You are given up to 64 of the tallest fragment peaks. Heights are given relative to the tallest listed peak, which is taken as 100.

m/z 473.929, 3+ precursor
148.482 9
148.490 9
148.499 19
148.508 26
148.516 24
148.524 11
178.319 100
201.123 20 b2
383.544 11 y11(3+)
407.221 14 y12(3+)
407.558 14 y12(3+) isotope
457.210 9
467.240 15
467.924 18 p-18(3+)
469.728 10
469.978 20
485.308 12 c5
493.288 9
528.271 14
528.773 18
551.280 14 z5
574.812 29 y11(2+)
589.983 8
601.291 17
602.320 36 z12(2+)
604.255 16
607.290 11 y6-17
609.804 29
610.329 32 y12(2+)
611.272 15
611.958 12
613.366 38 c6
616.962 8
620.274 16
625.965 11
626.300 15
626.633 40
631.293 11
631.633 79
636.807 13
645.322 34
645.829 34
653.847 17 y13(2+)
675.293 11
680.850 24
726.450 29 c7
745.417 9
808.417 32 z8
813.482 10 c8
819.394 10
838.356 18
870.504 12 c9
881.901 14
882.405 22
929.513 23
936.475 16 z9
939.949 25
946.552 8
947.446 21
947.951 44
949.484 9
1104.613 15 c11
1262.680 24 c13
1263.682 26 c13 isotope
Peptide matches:
1. LSAPVQLSGHPASR: confident, 99%
Share of listed intensity explained: 32% | Order not shown by the fragments: P4-V5, H10-P11, A12-S13

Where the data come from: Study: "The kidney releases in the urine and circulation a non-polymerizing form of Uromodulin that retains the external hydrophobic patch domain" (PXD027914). The sample: organism: Homo sapiens; method: Orbitrap Fusion Lumos, trypsin digest, EThcD. The sample was digested using trypsin. Spectra were acquired by EThcD fragmentation.